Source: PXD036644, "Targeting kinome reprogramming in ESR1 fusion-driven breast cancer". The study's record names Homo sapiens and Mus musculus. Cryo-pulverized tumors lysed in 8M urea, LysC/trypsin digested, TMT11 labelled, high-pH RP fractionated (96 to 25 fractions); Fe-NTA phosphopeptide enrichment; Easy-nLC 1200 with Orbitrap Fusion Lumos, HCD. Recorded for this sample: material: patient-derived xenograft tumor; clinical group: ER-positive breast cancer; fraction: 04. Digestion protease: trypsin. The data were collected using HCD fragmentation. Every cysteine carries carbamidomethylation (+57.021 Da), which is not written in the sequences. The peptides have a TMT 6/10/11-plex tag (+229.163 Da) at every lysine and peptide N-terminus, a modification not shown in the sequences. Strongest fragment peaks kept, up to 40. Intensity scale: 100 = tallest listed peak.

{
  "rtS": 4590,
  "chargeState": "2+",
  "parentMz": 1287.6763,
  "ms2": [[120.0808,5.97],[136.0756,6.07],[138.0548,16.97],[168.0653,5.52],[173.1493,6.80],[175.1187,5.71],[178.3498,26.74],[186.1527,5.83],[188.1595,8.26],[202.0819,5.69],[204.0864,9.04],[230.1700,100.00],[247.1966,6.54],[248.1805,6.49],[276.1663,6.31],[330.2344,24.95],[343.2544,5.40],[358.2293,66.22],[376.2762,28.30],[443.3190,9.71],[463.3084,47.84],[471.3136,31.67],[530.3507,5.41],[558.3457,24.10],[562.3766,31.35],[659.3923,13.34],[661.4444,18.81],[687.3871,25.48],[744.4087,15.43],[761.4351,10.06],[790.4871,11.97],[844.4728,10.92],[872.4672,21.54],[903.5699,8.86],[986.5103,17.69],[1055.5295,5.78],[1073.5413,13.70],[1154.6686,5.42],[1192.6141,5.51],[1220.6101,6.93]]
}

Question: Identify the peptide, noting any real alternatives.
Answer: {"QLSEGQNSFSNSYLEVVSK": "99%"}

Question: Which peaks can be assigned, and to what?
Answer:
  230.1700 whole tag
  358.2293 b1
  463.3084 y2
  471.3136 b2
  562.3766 y3
  376.2762 y1
  687.3871 b4
  330.2344 a1
  558.3457 b3
  872.4672 b6
  661.4444 y4
  986.5103 b7
  744.4087 b5
  1073.5413 b8
  659.3923 a4
  790.4871 y5
  844.4728 a6
  443.3190 a2
  903.5699 y6
  1220.6101 b9
  136.0756 imm(Y)
  120.0808 imm(F)
  1055.5295 b8-H2O
  202.0819 internal-NS
  1192.6141 a9
  530.3507 a3

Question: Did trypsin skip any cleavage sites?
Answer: Zero.

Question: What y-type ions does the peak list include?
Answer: y1, y2, y3, y4, y5 and y6.